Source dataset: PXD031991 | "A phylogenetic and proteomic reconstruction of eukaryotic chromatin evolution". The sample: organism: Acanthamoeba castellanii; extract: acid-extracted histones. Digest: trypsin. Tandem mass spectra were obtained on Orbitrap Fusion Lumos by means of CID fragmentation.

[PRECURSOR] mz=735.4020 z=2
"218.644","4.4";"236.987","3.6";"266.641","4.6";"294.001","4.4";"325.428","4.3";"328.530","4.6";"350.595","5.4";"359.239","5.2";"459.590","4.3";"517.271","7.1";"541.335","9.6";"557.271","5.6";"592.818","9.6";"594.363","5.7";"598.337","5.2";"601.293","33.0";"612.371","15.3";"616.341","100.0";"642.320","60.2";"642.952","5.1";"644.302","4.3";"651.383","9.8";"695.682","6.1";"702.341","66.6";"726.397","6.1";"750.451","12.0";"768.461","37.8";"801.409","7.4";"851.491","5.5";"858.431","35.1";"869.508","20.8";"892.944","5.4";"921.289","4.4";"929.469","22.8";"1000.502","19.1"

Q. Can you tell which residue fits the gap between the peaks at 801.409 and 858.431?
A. Observed difference: 57.022. Matching residue: glycine (G). Residue mass: 57.021.

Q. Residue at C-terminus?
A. R = arginine.

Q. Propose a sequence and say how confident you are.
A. SVVK(prop)AAGVTPDDVR
Confidence: 0.90

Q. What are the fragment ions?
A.
* 601.293 = y5
* 702.341 = y6
* 801.409 = y7
* 858.431 = y8
* 929.469 = y9
* 1000.502 = y10
* 592.818 = y11^2
* 541.335 = b5
* 612.371 = b6
* 768.461 = b8
* 869.508 = b9
* 594.363 = b6-H2O
* 651.383 = b7-H2O
* 750.451 = b8-H2O
* 851.491 = b9-H2O
* 726.397 = p-H2O^2